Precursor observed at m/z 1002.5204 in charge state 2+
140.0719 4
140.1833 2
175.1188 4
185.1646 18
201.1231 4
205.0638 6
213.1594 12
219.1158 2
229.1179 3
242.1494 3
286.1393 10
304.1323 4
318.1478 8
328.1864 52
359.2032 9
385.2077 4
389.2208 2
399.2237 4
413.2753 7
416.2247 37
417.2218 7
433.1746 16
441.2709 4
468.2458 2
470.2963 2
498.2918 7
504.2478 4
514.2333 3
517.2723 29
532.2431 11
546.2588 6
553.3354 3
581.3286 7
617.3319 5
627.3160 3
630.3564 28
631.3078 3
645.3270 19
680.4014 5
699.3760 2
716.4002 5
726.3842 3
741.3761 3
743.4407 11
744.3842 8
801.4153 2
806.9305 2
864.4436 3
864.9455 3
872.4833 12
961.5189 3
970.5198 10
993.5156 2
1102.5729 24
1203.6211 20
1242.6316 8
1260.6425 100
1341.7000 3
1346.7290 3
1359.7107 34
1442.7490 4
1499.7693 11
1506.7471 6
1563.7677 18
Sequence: LVDLGM[+15.9949]VGTTEEILTGPSR (99%)
Elemental formula: C85H146N22O31S
Precursor error: +0.9 ppm
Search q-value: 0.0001
Residues whose order the peaks leave open: L1-V2, T10-E11, P17-S18
Assignments: y1 (175.1188) | a2 (185.1646) | DL-CO internal (201.1231) | GM[+15.9949] internal (205.0638) | b2 (213.1594) | DL internal (229.1179) | DLG internal (286.1393) | GM[+15.9949]V internal (304.1323) | LGM[+15.9949] internal (318.1478) | b3 (328.1864) | y3 (359.2032) | VDLG internal (385.2077) | a4 (413.2753) | y4 (416.2247) | DLGM[+15.9949] internal (433.1746) | b4 (441.2709) | a5 (470.2963) | b5 (498.2918) | y5 (517.2723) | b6-CH4SO (581.3286) | a6 (617.3319) | b6-H2O (627.3160) | y6 (630.3564) | b6 (645.3270) | b7-CH4SO (680.4014) | b7-H2O (726.3842) | y7 (743.4407) | b8 (801.4153) | y8 (872.4833) | precursor-CH4SO(2+) (970.5198) | precursor-H2O(2+) (993.5156) | y10 (1102.5729) | y11 (1203.6211) | y12-H2O (1242.6316) | y12 (1260.6425) | y13-H2O (1341.7000) | y13 (1359.7107) | y14-CH4SO (1442.7490) | y15-CH4SO (1499.7693) | y14 (1506.7471) | y15 (1563.7677)

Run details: Digestion was done with trypsin. Instrument and fragmentation method: Orbitrap Exploris 480, HCD.